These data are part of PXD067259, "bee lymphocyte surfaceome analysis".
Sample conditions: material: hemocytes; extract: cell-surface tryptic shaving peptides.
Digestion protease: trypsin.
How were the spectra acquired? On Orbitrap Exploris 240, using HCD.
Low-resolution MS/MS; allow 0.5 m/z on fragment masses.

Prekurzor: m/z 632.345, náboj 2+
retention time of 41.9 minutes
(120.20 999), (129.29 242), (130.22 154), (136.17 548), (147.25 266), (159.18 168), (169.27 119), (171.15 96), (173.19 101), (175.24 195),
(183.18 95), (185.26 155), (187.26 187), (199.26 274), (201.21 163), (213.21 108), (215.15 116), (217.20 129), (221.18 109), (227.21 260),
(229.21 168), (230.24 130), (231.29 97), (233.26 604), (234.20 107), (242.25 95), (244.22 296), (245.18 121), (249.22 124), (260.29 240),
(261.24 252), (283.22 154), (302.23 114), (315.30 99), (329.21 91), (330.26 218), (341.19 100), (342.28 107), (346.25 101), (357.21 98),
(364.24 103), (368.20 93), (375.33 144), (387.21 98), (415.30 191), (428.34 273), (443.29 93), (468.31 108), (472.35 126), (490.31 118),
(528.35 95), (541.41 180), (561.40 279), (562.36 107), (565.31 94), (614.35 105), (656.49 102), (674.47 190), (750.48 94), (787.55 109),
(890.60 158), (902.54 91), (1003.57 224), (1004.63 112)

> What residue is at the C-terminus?
Lysine, written K.

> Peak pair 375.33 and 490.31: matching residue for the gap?
The separation is 114.98, consistent with aspartate (D) at residue mass 115.03.

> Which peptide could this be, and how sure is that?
{"IFTDLIADDIK": "99%"}

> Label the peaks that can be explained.
imm(F) 120.20
a2 233.26
y5 561.40
y1 147.25
b2 261.24
y2 260.29
y9 1003.57
y6 674.47
y3 375.33
y4-18 472.35
y4 490.31
y7 787.55
y5 M+1 562.36
y6-18 656.49
y2-18 242.25
y8 902.54